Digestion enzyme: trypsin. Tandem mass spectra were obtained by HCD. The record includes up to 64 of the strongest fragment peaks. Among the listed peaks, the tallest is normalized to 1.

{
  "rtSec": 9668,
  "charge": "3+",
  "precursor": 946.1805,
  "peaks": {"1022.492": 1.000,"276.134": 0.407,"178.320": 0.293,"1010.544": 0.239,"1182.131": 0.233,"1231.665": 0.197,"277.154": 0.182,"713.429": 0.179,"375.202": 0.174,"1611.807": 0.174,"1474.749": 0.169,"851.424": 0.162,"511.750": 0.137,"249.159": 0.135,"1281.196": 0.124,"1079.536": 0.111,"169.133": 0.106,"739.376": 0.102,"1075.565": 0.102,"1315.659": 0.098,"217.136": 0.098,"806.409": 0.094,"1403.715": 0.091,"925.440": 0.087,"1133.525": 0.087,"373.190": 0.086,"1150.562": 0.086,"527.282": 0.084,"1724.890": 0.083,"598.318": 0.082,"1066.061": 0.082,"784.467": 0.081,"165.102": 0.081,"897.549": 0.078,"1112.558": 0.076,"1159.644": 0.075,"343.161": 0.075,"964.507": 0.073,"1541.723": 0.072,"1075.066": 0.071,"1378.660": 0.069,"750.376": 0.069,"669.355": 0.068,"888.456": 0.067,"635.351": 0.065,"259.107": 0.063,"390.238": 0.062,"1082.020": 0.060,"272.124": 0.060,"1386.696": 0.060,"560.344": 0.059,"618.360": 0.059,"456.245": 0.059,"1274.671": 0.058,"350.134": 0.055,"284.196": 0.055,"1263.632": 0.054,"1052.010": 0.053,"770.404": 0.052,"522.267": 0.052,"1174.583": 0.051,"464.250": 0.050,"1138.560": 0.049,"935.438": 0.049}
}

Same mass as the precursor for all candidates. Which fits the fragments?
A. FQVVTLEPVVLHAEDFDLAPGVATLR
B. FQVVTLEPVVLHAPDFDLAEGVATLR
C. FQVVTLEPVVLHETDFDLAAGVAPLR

A, which is FQVVTLEPVVLHAEDFDLAPGVATLR. Compare the matched b and y ions: 17 for A, 12 for B and 11 for C.

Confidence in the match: 0.99
Marked peaks:
259.107 b2-NH3
276.134 b2
375.202 b3
713.429 y7
784.467 y8
806.409 y15++
897.549 y9
1010.544 y19++
1066.061 y20-H2O++
1075.066 y20++
1075.565 y20++ 13C
1159.644 y11
1182.131 y22++
1231.665 y23++
1274.671 y12
1281.196 y24++
1386.696 y13-NH3
1403.715 y13
1474.749 y14
1611.807 y15
1724.890 y16
Likely also present: AEAALAAALDSAGLAYDLQPGEGAFYGPK (3+, m/z 946.47): b3 272.124, b4 343.161, b5 456.245, y4 464.250, b6 527.282, b7 598.318, b8 669.355, y7 739.376, y9 925.440, y10 1022.492, b13 1112.558, y12 1263.632, y13 1378.660, y14 1541.723